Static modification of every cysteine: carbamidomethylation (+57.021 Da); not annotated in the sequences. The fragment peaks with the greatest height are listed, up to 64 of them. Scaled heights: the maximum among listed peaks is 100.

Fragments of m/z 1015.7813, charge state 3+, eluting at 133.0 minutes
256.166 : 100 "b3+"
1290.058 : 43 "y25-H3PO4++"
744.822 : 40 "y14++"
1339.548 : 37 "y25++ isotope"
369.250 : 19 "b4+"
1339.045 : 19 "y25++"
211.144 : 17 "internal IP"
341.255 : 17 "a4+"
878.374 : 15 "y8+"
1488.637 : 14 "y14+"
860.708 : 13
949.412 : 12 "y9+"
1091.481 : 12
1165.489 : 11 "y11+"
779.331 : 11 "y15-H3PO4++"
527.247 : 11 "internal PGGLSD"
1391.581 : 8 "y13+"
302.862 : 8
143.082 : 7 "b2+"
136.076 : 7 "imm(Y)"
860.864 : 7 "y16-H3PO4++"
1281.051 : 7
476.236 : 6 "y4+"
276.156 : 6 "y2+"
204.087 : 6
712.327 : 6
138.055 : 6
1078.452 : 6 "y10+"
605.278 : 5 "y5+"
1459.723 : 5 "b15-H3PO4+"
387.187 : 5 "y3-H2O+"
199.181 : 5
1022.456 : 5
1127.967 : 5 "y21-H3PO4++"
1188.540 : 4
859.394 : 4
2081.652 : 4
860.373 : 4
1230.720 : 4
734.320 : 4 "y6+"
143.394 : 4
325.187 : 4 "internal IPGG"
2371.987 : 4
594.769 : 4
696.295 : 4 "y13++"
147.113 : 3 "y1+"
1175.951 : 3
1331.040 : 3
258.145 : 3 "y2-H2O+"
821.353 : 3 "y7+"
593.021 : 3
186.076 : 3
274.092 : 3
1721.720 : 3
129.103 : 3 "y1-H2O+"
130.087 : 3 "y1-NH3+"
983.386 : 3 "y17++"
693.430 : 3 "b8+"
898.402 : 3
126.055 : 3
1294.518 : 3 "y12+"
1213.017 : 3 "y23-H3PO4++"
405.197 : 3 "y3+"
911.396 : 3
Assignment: AALIPGGLSDGQFYS[+79.9663]PPESEAGSEEAEEK
P(correct): 99%
Modified residues: phosphorylation on S15
Chemical formula: C128H194N31O53P
Monoisotopic mass: 3044.3176 Da
Mass error: +1.5 ppm
Cleavages seen: 19 of 28
Precursor neutral mass: 3044.322 Da

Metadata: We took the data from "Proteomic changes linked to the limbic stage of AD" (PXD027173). The sample comes from Homo sapiens. Experimental condition: material: brain tissue, entorhinal cortex; clinical group: Alzheimer's disease (Braak stage III-IV); extract: Fe(III)-IMAC phosphopeptide enrichment. The proteins underwent trypsin digestion. Instrument: Q Exactive HF; fragmentation: HCD.